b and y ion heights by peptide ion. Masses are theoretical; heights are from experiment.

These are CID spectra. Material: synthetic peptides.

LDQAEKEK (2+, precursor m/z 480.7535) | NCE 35
• 147.113,4.8 "y1+"
• 229.118,23.8 "b2+"
• 276.155,9.5 "y2+"
• 357.177,81.0 "b3+"
• 366.698,100.0 "y6++"
• 404.250,28.6 "y3+"
• 424.211,42.8 "y7++"
• 428.214,9.5 "b4+"
• 533.293,33.3 "y4+"
• 557.257,23.8 "b5+"
• 604.330,33.3 "y5+"
• 732.389,57.1 "y6+"
• 814.394,14.3 "b7+"
• 847.416,23.8 "y7+"

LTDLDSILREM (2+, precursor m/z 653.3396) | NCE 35
• 215.139,9.0 "b2+"
• 279.101,13.0 "y2+"
• 330.166,23.0 "b3+"
• 331.189,2.0 "y5++"
• 435.202,97.0 "y3+"
• 443.250,14.0 "b4+"
• 514.293,25.0 "b9++"
• 546.274,2.0 "y9++"
• 548.286,98.0 "y4+"
• 558.277,34.0 "b5+"
• 578.814,90.0 "b10++"
• 596.798,6.0 "y10++"
• 645.309,8.0 "b6+"
• 661.370,23.0 "y5+"
• 748.402,57.0 "y6+"
• 758.393,37.0 "b7+"
• 863.429,78.0 "y7+"
• 871.477,35.0 "b8+"
• 976.513,18.0 "y8+"
• 1027.578,100.0 "b9+"
• 1091.540,54.0 "y9+"
• 1156.621,25.0 "b10+"
• 1192.588,5.0 "y10+"

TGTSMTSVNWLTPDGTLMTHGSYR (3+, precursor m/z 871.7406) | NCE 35
• 425.214,1.0 "y3+"
• 478.197,2.0 "b5+"
• 482.236,4.0 "y4+"
• 561.772,9.0 "y10++"
• 579.244,3.0 "b6+"
• 619.295,4.0 "y5+"
• 666.276,2.0 "b7+"
• 667.812,42.0 "y12++"
• 718.335,40.0 "y13++"
• 720.342,6.0 "y6+"
• 765.345,5.0 "b8+"
• 774.877,26.0 "y14++"
• 851.383,18.0 "y7+"
• 924.939,58.0 "y16++"
• 964.467,3.0 "y8+"
• 974.473,36.0 "y17++"
• 1017.989,53.0 "y18++"
• 1065.515,3.0 "y9+"
• 1066.493,1.0 "b20++"
• 1068.513,100.0 "y19++"
• 1122.536,5.0 "y10+"
• 1134.033,31.0 "y20++"
• 1138.520,1.0 "b22++"
• 1177.549,26.0 "y21++"
• 1178.551,4.0 "b11+"
• 1228.073,3.0 "y22++"
• 1279.599,4.0 "b12+"
• 1334.616,11.0 "y12+"
• 1435.663,3.0 "y13+"

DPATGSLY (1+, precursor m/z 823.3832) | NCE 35
• 284.124,2.2 "b3+"
• 385.172,7.6 "b4+"
• 442.193,8.7 "b5+"
• 529.225,26.1 "b6+"
• 540.266,15.2 "y5+"
• 611.304,3.3 "y6+"
• 642.309,100.0 "b7+"
• 708.356,3.3 "y7+"

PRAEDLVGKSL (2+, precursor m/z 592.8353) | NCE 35
• 219.134,4.0 "y2+"
• 254.161,2.0 "b2+"
• 285.138,3.0 "b5++"
• 347.229,4.0 "y3+"
• 404.250,13.0 "y4+"
• 454.241,5.0 "b4+"
• 483.772,32.0 "b9++"
• 503.319,7.0 "y5+"
• 527.288,55.0 "b10++"
• 544.309,1.0 "y10++"
• 569.268,28.0 "b5+"
• 616.403,13.0 "y6+"
• 682.352,20.0 "b6+"
• 731.430,3.0 "y7+"
• 781.420,100.0 "b7+"
• 838.442,42.0 "b8+"
• 931.509,2.0 "y9+"
• 966.537,20.0 "b9+"